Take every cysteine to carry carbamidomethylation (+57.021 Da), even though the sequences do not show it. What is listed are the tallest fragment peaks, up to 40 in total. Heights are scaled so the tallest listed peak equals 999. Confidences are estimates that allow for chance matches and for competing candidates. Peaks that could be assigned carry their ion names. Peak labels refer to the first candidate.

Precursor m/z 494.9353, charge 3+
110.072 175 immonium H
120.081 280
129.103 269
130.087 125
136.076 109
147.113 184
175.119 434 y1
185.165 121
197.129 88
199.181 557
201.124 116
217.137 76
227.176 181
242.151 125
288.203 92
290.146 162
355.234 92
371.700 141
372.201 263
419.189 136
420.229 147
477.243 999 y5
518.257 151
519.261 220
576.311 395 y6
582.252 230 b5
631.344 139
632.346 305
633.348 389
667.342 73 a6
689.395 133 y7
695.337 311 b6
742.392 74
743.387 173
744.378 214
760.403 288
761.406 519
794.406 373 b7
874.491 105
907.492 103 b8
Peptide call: SQ(+0.98)IHDIVLVGGSTR
Est. probability: 0.85
Competing matches: another sequence or form, 0.15
Modifications: deamidation on Q2; Explained intensity: 36%; Bond coverage: 6 of 13; From protein: Heat shock cognate 71 kDa protein (HSPA8, P11142); Species: Homo sapiens

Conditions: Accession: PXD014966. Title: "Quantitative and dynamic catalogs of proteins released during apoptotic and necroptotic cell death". organism=Homo sapiens. Digested with trypsin. Fragmentation was done with HCD.